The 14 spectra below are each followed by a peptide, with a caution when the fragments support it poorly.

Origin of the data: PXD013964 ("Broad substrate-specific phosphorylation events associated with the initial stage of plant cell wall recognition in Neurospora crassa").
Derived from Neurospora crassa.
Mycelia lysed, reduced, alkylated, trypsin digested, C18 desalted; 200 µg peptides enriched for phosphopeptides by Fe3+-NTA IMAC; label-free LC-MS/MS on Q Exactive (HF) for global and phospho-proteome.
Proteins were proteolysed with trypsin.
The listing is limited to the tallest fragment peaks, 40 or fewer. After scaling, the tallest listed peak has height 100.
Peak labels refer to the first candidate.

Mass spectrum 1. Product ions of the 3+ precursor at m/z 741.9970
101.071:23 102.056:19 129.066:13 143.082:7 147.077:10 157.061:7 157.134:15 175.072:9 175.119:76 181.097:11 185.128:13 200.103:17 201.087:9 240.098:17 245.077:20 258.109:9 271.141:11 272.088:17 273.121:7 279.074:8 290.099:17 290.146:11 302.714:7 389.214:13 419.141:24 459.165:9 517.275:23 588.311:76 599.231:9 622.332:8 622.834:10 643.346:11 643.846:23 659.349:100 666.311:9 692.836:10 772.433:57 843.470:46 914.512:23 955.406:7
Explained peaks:
y1: 175.119
y2: 290.146
y3: 389.214
y4: 517.275
y5: 588.311
y6: 659.349
y7: 772.433
y8: 843.470
y9: 914.512
b2: 175.072
b3: 290.099
b4: 419.141
y2-NH3: 273.121
b2-H2O: 157.061
b3-H2O: 272.088
b6-H3PO4: 599.231
b10-H3PO4: 955.406
a2: 147.077
int(AA): 143.082
int(AL-CO): 157.134
int(AL): 185.128
int(QA): 200.103
int(AE): 201.087
int(EQ-H2O): 240.098
int(DE): 245.077
int(EQ): 258.109
int(QAA): 271.141
int(PT[+79.9663]): 279.074
immonium Q: 101.071
immonium E: 102.056
Shortlist: {"SSDEPT[+79.9663]PTSAEQAALAAQVDR": "70%", "SSDEPTPTS[+79.9663]AEQAALAAQVDR": "15%", "SSDEPTPT[+79.9663]SAEQAALAAQVDR": "10%"}
Organism: Neurospora crassa | Neutral mass: 2222.969 Da

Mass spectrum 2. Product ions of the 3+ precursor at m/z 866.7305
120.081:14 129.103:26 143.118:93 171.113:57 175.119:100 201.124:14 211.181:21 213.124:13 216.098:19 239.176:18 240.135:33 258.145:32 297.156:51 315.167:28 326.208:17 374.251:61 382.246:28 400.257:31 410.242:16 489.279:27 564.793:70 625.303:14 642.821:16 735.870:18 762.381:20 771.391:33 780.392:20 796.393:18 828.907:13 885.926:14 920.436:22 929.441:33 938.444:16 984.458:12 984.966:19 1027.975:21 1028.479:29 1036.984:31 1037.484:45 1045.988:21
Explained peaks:
y1: 175.119
y3: 374.251
y4: 489.279
y10++: 564.793
b2: 171.113
b3: 258.145
b4: 315.167
y12-H3PO4++: 642.821
y14-H3PO4++: 735.870
y15-H3PO4++: 771.391
y16-H3PO4++: 828.907
y17-H3PO4++: 885.926
y18-H3PO4++: 929.441
y20-H3PO4++: 1036.984
b3-H2O: 240.135
b4-H2O: 297.156
b5-H2O: 410.242
a2: 143.118
int(LS): 201.124
int(SQ): 216.098
y20-H3PO4++ M+1: 1037.484
Shortlist: {"GLSGLSQSNDASVSS[+79.9663]PAAERDDAKR": "80%", "GLSGLSQSNDASVS[+79.9663]SPAAERDDAKR": "15%"}
Organism: Neurospora crassa | Neutral mass: 2597.170 Da

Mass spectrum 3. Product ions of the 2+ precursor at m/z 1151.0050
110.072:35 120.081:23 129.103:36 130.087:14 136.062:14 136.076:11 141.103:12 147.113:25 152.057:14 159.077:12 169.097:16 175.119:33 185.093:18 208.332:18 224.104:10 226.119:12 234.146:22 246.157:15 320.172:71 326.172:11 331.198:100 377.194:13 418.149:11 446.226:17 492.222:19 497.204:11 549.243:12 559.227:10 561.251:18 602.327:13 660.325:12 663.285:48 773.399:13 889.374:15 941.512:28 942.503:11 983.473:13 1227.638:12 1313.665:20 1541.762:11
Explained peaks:
y1: 175.119
y2: 246.157
y5: 602.327
y8: 941.512
y11: 1227.638
y15: 1541.762
immonium F: 120.081
Shortlist: {"S[+79.9663]TTGGEFGAGEANTPLENLEAR": "80%", "STT[+79.9663]GGEFGAGEANTPLENLEAR": "5%", "ST[+79.9663]TGGEFGAGEANTPLENLEAR": "5%"}
Organism: Neurospora crassa | Neutral mass: 2299.995 Da
Another precursor seems to contribute: S[+79.9663]LHGDGNPEPSLNELVDDPSK, charge 2, m/z 1150.51; its peaks: y1 147.113, y2 234.146, y3 331.198, b3 418.149, y4 446.226, y5 561.251, y6 660.325, y12 1313.665

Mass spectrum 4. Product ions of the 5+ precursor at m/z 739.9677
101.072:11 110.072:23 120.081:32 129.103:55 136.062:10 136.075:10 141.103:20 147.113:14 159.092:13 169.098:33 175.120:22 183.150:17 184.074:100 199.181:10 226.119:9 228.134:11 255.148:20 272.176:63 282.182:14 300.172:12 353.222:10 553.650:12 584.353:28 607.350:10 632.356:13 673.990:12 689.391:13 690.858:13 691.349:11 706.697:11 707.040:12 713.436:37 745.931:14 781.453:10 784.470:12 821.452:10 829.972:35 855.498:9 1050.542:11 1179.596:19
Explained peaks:
y1: 147.113
y5: 584.353
y7: 784.470
y8: 855.498
y13++: 689.391
y14++: 745.931
y15++: 781.453
y16++: 829.972
y16+++: 553.650
b2: 228.134
y1-H2O: 129.103
y16-NH3++: 821.452
int(PAL): 282.182
int(APAL): 353.222
immonium Q: 101.072
immonium H: 110.072
Shortlist: {"INGDAPSRPQT[+79.9663]PAETLAS[+79.9663]APALALNSHASLPSRPK": "30%", "INGDAPS[+79.9663]RPQT[+79.9663]PAETLASAPALALNSHASLPSRPK": "25%", "INGDAPS[+79.9663]RPQTPAETLAS[+79.9663]APALALNSHASLPSRPK": "15%", "INGDAPSRPQT[+79.9663]PAET[+79.9663]LASAPALALNSHASLPSRPK": "15%"}
Neutral mass: 3694.802 Da

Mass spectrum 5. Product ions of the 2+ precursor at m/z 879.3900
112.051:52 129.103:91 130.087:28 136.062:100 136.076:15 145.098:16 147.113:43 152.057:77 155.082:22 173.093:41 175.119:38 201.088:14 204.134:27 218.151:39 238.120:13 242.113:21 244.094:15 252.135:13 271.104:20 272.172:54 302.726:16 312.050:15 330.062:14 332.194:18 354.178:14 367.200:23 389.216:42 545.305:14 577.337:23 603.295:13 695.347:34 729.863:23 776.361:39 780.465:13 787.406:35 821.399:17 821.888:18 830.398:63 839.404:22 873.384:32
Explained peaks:
y1: 147.113
y2: 218.151
y3: 332.194
y4: 389.216
y6: 545.305
y9: 787.406
y1-H2O: 129.103
y1-NH3: 130.087
y15-NH3++: 729.863
b3-H3PO4: 271.104
Shortlist: {"S[+79.9663]NSPSRFNGGQGVGNAK at M+1": "90%"}
PTMs: phosphorylation on S1 | Intensity explained: 29% | Neutral mass: 1756.765 Da (M+1 peak) | Order taken from the database: S1-N8, G9-Q11, G12-V13

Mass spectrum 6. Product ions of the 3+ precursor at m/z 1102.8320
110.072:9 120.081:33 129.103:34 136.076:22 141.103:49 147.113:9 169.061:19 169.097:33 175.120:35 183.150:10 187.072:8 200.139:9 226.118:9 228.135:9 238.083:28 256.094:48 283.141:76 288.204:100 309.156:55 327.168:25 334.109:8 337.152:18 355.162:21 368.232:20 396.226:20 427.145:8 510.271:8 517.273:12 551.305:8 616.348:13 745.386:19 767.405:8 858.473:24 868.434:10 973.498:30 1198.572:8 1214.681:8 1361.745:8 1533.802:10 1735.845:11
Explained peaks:
y1: 175.120
y2: 288.204
y4: 517.273
y5: 616.348
y6: 745.386
y7: 858.473
y8: 973.498
y9++: 551.305
y10: 1214.681
y11: 1361.745
y13: 1533.802
y13++: 767.405
y15: 1735.845
y15++: 868.434
b2: 187.072
b2-H2O: 169.061
b3-H3PO4: 256.094
b4-H3PO4: 355.162
int(PA-CO): 141.103
int(PA): 169.097
int(NI-CO): 200.139
int(NI): 228.135
int(PAN): 283.141
int(GEM[+15.9949]): 334.109
int(PANI): 396.226
int(PANIN): 510.271
immonium F: 120.081
immonium Y: 136.076
Shortlist: {"EGS[+79.9663]VPANINGEM[+15.9949]YISDGDFIKDIEVNDLR": "75%", "EGSVPANINGEM[+15.9949]Y[+79.9663]ISDGDFIKDIEVNDLR": "20%"}
Organism: Neurospora crassa | Neutral mass: 3305.474 Da

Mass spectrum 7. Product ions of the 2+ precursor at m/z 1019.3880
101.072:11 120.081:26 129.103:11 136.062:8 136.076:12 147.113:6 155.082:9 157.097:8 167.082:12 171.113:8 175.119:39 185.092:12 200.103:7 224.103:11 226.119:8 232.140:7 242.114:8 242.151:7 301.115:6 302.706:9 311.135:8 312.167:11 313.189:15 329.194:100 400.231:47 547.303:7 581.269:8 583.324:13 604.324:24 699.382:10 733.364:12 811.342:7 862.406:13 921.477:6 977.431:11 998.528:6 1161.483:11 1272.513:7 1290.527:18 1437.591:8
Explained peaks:
y1: 175.119
y2: 232.140
y3: 329.194
y4: 400.231
y5: 547.303
y6: 604.324
y7: 733.364
y8: 862.406
y9: 977.431
y3-NH3: 312.167
y11-H3PO4: 1161.483
y12-H3PO4: 1290.527
y13-H3PO4: 1437.591
y15-H3PO4++: 811.342
b4-H2O: 301.115
int(GP): 155.082
int(PS-CO): 157.097
int(PS-H2O): 167.082
int(PS): 185.092
int(SGP-H2O): 224.103
int(APG): 226.119
int(SGP): 242.114
immonium F: 120.081
Shortlist: {"SSSGPSFES[+79.9663]DDEEGFAPGR": "99%"}
PTMs: phosphorylation on S9 | Intensity explained: 73% | Organism: Neurospora crassa | Neutral mass: 2036.761 Da | Order taken from the database: S1-D10

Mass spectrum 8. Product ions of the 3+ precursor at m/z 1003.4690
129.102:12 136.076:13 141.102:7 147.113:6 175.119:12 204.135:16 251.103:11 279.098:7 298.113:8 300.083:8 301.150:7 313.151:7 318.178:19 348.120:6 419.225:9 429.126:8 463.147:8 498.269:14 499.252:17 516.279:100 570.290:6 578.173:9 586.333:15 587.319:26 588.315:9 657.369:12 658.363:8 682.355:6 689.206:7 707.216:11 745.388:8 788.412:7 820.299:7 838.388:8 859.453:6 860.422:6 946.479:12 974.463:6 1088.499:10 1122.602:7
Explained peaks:
y1: 175.119
y6: 586.333
y7: 657.369
y8: 788.412
y9: 859.453
y10: 946.479
y18++: 838.388
b3-H3PO4: 298.113
b7-H3PO4: 682.355
Shortlist: {"NNS[+79.9663]ITGLIQQPSPGSSSDQASAMAGPSAVR": "40%", "NNSITGLIQQPS[+79.9663]PGSSSDQASAMAGPSAVR": "25%", "NNSIT[+79.9663]GLIQQPSPGSSSDQASAMAGPSAVR": "20%"}
Organism: Neurospora crassa | Neutral mass: 3007.385 Da

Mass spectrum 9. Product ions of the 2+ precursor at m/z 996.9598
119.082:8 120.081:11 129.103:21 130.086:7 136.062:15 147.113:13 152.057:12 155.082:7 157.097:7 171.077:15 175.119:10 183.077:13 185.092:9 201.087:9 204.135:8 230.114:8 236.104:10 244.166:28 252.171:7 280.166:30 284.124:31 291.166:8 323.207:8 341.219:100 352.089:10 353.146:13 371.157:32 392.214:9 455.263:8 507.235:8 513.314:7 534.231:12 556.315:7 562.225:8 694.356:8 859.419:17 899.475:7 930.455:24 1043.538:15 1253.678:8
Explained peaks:
y1: 147.113
y2: 244.166
y3: 341.219
y4: 455.263
y5: 556.315
y8: 859.419
y9: 930.455
y10: 1043.538
y12: 1253.678
b2: 201.087
y1-H2O: 129.103
y1-NH3: 130.086
y3-H2O: 323.207
b2-H2O: 183.077
b3-H2O: 284.124
b4-H2O: 371.157
int(SP-CO): 157.097
int(SP): 185.092
int(PSS[+79.9663]): 352.089
int(PSS[+79.9663]PL): 562.225
Shortlist: {"[+42.0106]-SATSPSS[+79.9663]PLLASTDTNPPK": "30%", "[+42.0106]-SATS[+79.9663]PSSPLLASTDTNPPK": "30%", "[+42.0106]-SAT[+79.9663]SPSSPLLASTDTNPPK": "25%", "[+42.0106]-S[+79.9663]ATSPSSPLLASTDTNPPK": "5%"}
Organism: Neurospora crassa | Neutral mass: 1991.905 Da

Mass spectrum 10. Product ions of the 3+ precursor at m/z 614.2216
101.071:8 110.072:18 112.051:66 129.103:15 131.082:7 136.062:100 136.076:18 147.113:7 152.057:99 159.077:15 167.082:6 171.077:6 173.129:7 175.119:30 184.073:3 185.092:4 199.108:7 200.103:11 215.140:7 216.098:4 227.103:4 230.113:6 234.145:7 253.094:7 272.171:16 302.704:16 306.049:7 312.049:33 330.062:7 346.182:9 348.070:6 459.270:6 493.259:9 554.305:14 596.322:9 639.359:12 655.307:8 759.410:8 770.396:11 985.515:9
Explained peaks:
y1: 175.119
y3: 346.182
y4: 459.270
y5: 596.322
y7: 770.396
b2: 216.098
immonium H: 110.072
immonium Y: 136.076
Shortlist: {"NTGDS[+79.9663]GSEY[+79.9663]SSHIGNR": "20%", "NTGDS[+79.9663]GS[+79.9663]EYSSHIGNR": "15%", "NTGDSGS[+79.9663]EY[+79.9663]SSHIGNR": "15%", "NT[+79.9663]GDS[+79.9663]GSEYSSHIGNR": "10%"}
Neutral mass: 1839.643 Da

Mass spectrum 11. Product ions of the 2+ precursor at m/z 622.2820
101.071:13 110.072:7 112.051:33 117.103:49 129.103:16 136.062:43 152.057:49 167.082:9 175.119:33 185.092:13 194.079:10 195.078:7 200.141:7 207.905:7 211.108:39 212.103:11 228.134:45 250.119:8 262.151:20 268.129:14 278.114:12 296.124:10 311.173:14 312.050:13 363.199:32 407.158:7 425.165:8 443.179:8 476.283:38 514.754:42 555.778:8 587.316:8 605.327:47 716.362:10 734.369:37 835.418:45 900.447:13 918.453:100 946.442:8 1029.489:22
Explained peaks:
y1: 175.119
y2: 262.151
y3: 363.199
y4: 476.283
y5: 605.327
y6: 734.369
y7: 835.418
b2: 228.134
y5-H2O: 587.316
y6-H2O: 716.362
y8-H3PO4: 918.453
b2-NH3: 211.108
b3-H3PO4: 311.173
a2: 200.141
immonium Q: 101.071
Shortlist: {"VQT[+79.9663]TEELTSR": "99%"}
PTMs: phosphorylation on T3 | Intensity explained: 53% | Organism: Neurospora crassa | Neutral mass: 1242.549 Da | Order taken from the database: V1-Q2

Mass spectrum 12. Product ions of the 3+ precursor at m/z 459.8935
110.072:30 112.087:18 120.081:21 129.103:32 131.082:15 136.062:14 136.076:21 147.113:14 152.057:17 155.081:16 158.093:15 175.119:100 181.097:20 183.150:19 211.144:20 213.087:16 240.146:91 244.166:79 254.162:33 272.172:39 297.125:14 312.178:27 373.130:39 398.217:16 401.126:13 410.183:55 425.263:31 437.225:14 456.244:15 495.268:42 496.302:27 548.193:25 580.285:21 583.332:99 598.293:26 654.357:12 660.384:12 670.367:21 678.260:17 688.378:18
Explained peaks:
y1: 175.119
y2: 312.178
y3: 425.263
y4: 496.302
y5: 583.332
b2: 254.162
y1-NH3: 158.093
b6-H3PO4: 598.293
b6-H2O: 678.260
immonium H: 110.072
immonium R-NH3: 112.087
Shortlist: {"RPTS[+79.9663]SSVSALHR": "35%", "RPT[+79.9663]SSSVSALHR": "30%", "RPTSS[+79.9663]SVSALHR": "20%", "RPTSSS[+79.9663]VSALHR": "10%"}
Organism: Neurospora crassa | Neutral mass: 1376.659 Da

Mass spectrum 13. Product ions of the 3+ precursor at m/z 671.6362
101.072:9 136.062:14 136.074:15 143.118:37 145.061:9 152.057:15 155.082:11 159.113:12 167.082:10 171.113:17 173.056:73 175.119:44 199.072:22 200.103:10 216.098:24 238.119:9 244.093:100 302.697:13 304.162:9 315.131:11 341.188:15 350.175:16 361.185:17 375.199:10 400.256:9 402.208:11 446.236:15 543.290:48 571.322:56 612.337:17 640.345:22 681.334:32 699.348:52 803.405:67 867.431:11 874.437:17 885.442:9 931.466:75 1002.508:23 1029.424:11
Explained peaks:
y1: 175.119
y2: 304.162
y3: 375.199
y4: 446.236
y5: 543.290
b2: 171.113
y7-H3PO4: 699.348
y7-H3PO4++: 350.175
y9-H3PO4: 885.442
a2: 143.118
immonium Q: 101.072
Shortlist: {"GLSGLSQSNDASVSS[+79.9663]PAAER": "75%", "GLSGLSQSNDASVS[+79.9663]SPAAER": "10%"}
Organism: Neurospora crassa | Neutral mass: 2011.887 Da

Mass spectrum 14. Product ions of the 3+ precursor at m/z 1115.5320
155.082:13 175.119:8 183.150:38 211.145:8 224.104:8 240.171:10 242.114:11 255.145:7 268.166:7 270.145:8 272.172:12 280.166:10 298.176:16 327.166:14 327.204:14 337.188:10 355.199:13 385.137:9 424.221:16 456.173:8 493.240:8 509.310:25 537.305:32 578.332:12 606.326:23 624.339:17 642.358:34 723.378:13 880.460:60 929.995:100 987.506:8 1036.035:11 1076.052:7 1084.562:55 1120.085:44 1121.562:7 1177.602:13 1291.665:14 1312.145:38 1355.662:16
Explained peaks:
y1: 175.119
y2: 272.172
y6: 642.358
y13: 1291.665
y17++: 880.460
y18++: 929.995
y19++: 987.506
y20++: 1036.035
y21++: 1084.562
y22++: 1120.085
y23++: 1177.602
y26++: 1312.145
y27++: 1355.662
y2-NH3: 255.145
y21-NH3++: 1076.052
b3-H3PO4: 270.145
b4-H3PO4: 327.166
b5-H3PO4: 424.221
b6-H3PO4: 537.305
b7-H3PO4: 624.339
int(GP): 155.082
int(PI-CO): 183.150
int(PI): 211.145
int(SGP-H2O): 224.104
int(SGP): 242.114
int(GPI): 268.166
int(PIS-H2O): 280.166
int(PIS): 298.176
int(PPAA): 337.188
int(ISGP): 355.199
int(PGDD): 385.137
int(PGDDA): 456.173
Shortlist: {"S[+79.9663]ISGPISPGDDAPPDVPNTRPPAASPEPSSVPR": "60%", "SIS[+79.9663]GPISPGDDAPPDVPNTRPPAASPEPSSVPR": "40%"}
Organism: Neurospora crassa | Neutral mass: 3343.574 Da